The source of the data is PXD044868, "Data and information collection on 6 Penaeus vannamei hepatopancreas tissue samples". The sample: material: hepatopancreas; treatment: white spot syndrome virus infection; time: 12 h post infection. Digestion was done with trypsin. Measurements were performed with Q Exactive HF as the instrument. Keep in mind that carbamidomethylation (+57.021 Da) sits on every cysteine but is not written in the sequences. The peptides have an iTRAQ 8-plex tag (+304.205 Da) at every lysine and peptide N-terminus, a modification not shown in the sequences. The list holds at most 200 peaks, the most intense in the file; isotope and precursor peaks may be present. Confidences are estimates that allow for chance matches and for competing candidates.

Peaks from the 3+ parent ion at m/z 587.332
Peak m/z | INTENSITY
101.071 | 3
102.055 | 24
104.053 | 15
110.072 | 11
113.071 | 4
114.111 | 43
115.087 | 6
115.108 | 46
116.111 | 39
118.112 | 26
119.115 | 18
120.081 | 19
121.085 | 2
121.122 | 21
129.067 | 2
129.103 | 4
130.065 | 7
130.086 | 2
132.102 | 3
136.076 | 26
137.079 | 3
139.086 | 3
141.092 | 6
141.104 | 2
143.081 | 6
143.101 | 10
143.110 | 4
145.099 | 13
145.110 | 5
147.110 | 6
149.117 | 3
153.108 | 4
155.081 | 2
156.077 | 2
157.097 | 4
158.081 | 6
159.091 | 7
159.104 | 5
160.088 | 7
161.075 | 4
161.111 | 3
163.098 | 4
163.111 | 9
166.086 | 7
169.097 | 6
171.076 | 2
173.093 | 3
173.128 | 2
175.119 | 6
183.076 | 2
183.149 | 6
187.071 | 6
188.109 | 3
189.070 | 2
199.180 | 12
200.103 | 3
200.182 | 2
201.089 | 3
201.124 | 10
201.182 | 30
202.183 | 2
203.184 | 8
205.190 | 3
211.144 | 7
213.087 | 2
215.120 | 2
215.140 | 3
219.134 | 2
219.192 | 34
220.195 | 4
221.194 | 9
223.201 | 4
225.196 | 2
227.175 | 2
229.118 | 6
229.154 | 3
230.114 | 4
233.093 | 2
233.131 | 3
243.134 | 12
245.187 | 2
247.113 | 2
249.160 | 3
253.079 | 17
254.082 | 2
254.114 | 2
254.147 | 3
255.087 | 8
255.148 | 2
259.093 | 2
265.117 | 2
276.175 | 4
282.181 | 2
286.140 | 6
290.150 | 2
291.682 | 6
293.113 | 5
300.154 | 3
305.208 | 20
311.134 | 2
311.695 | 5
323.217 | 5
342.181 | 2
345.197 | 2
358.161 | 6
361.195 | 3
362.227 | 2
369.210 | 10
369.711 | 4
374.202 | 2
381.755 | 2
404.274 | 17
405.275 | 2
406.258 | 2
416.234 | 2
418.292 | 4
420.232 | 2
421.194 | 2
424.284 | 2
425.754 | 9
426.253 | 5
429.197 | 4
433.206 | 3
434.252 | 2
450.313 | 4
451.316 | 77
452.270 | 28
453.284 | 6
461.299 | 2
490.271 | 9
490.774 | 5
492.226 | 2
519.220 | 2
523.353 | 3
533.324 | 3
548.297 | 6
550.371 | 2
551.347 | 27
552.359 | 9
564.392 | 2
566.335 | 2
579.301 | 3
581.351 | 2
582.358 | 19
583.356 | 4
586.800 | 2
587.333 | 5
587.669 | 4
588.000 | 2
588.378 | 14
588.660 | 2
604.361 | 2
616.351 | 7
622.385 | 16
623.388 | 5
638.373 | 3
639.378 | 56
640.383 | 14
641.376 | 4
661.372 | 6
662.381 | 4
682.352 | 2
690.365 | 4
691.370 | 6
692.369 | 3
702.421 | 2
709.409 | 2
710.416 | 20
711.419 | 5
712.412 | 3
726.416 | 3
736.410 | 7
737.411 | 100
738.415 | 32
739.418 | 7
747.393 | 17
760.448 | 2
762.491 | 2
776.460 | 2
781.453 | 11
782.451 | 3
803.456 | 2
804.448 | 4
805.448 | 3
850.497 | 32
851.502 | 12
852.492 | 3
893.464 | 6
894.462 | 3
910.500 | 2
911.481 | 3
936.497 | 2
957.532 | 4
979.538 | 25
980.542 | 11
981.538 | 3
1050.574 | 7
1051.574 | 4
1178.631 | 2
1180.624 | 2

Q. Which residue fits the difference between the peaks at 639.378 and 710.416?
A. It works out to 71.038, which fits alanine (A) (residue mass 71.037).

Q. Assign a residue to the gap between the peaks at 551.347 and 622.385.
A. Subtraction gives 71.038, which matches the residue mass of alanine (A) (71.037).

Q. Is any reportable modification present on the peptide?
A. The answer is no.

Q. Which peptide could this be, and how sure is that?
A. FVADLEAAGMK, 99%

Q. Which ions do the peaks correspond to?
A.
mz,ion
451.316,y(1) +K
582.358,y(2) +M
291.682,y(2)++
639.378,y(3) +G
710.416,y(4) +A
781.453,y(5) +A
910.500,y(6) +E
551.347,b(2) +FV
622.385,b(3) +A
737.411,b(4) +D
850.497,b(5) +L
979.538,b(6) +E
1050.574,b(7) +A
1178.631,b(9) +AG
893.464,y(6)-NH3
424.284,a(1)
523.353,a(2)
587.333,prec+++
200.103,int. AAG
286.140,int. VAD
300.154,int. ADL
358.161,int. DLE
429.197,int. ADLE
102.055,Imm-E
104.053,Imm-M
114.111,reporter ion
115.108,reporter ion
116.111,reporter ion
118.112,reporter ion
119.115,reporter ion
121.122,reporter ion
583.356,y(2) isotope
587.669,prec+++ isotope
588.000,prec+++ 2nd isotope
623.388,b(3) isotope
640.383,y(3) isotope
711.419,y(4) isotope
738.415,b(4) isotope
739.418,b(4) 2nd isotope
782.451,y(5) isotope
851.502,b(5) isotope
894.462,y(6)-NH3 isotope
980.542,b(6) isotope
981.538,b(6) 2nd isotope
1051.574,b(7) isotope

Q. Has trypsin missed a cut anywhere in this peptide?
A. None.

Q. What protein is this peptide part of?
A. CTP synthase (C7M84_022036, A0A423U7U3), residues 501 to 511.